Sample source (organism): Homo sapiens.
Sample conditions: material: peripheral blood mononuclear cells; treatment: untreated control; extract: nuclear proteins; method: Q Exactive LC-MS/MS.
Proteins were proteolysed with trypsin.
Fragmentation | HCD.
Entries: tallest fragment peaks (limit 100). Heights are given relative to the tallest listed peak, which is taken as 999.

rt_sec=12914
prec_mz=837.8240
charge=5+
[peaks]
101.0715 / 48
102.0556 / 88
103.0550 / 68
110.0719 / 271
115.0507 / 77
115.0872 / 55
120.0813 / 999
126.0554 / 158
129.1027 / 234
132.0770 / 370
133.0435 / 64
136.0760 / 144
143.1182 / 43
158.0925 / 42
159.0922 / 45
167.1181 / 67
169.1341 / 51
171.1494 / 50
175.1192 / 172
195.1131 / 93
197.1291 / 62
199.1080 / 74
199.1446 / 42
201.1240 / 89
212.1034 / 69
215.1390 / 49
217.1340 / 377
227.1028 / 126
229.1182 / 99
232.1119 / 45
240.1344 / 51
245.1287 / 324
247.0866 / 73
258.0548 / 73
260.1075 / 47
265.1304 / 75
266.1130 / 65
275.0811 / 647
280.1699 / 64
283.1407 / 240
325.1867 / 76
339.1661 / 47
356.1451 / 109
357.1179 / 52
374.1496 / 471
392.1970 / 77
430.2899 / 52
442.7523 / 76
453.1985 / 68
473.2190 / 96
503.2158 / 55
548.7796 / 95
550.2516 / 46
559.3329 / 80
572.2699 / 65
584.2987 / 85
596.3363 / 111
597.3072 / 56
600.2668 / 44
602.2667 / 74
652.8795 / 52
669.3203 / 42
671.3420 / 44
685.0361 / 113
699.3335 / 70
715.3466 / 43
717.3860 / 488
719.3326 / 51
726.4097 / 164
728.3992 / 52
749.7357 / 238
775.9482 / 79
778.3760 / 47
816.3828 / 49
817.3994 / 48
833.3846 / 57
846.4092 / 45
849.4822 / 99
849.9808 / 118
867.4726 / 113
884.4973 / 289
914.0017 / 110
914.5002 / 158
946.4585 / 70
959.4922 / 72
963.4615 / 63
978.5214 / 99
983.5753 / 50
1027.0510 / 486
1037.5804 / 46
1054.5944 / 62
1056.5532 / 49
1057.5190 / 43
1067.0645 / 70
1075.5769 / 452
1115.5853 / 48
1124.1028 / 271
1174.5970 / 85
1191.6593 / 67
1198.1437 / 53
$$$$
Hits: {"NC(+57.02)VVELNFGQKEEPFFPPPEEFVFIHAVPVEERVR": "near certain"}
Modifications: carbamidomethylation on C2; Formula: C194H286N48O54S; Error: +0.2 ppm; Share of listed intensity explained: 75%; Species: Homo sapiens; Measured neutral mass: 4184.084 Da
Peak annotations: Q immonium 101.0715; E immonium 102.0556; H immonium 110.0719; F immonium 120.0813; C(cam) immonium 133.0435; y1-NH3 158.0925; int PP-CO 167.1181; int VP-CO 169.1341; int VV-CO 171.1494; y1 175.1192; int PP 195.1131; int VP 197.1291; int EP-CO 199.1080; int VV 199.1446; int VE-CO 201.1240; int PF-CO 217.1340; int EP 227.1028; int VE 229.1182; int C(+57.02)V-CO 232.1119; int PF 245.1287; a2 247.0866; b2-NH3 258.0548; int C(+57.02)V 260.1075; b2 275.0811; y4^2 280.1699; int EEP 356.1451; b3 374.1496; int PFF 392.1970; y3 430.2899; y7^2 442.7523; int PPEE 453.1985; b4 473.2190; int EEPF 503.2158; int PPPEE 550.2516; y4 559.3329; y10^2 596.3363; int PPEEF 600.2668; b5 602.2667; y11^2 652.8795; y17^3 685.0361; int PPEEFV 699.3335; b6 715.3466; y18^3 717.3860; y12^2 726.4097; y19^3 749.7357; y13^2 775.9482; y14^2 849.4822; y14^2 13C 849.9808; y7-NH3 867.4726; y7 884.4973; y15^2 914.0017; y15^2 13C 914.5002; y16^2 978.5214; y8 983.5753; y17^2 1027.0510; y9-NH3 1037.5804; y9 1054.5944; y18-NH3^2 1067.0645; y18^2 1075.5769; y19-NH3^2 1115.5853; y19^2 1124.1028; y10 1191.6593